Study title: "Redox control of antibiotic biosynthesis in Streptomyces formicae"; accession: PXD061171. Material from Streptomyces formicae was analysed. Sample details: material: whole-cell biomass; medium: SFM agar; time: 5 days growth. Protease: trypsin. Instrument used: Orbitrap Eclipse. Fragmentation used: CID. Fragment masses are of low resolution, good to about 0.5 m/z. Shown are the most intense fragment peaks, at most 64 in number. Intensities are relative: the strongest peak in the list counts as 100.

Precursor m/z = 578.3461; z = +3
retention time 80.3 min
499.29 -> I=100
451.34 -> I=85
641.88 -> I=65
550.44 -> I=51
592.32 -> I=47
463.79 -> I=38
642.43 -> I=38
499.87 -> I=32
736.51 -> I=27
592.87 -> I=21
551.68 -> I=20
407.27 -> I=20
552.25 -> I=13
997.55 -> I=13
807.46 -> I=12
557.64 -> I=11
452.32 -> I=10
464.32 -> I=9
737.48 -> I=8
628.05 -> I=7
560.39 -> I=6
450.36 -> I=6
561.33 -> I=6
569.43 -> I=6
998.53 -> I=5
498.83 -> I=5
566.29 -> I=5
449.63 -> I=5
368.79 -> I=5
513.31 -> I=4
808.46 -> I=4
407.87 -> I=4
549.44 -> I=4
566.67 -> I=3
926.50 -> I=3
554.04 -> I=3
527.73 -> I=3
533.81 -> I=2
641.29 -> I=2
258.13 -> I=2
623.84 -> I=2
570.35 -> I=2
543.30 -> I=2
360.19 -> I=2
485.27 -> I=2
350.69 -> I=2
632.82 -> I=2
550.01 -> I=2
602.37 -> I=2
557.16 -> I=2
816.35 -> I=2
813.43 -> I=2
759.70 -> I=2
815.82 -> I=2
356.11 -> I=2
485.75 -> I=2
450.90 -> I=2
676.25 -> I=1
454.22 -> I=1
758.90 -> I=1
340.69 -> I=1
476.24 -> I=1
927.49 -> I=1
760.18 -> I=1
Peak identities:
| m/z | ion |
|---|---|
| 451.34 | y1 +K(+304.21) |
| 550.44 | y2 +V |
| 736.51 | y3 +W |
| 368.79 | y3++ |
| 807.46 | y4 +A |
| 350.69 | b3++ +(+304.21)-HEE |
| 813.43 | b4 +L |
| 407.27 | b4++ |
| 926.50 | b5 +L |
| 463.79 | b5++ |
| 997.55 | b6 +A |
| 499.29 | b6++ |
| 592.32 | b7++ +W |
| 641.88 | b8++ +V |
| 543.30 | a2 |
| 452.32 | y1 iso1 |
| 737.48 | y3 iso1 |
| 808.46 | y4 iso1 |
| 927.49 | b5 iso1 |
| 998.53 | b6 iso1 |
Best candidate: (+304.21)-HEELLAWVK(+304.21)
Estimated confidence: 99%
Not ruled out: none in contention
Formula: C69[13C]14H131N15[15N]4O20
Mass error: -0.2 ppm
Bonds covered: 6 of 8
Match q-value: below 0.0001
Taxon: Streptomyces formicae
Precursor neutral mass: 1732.016 Da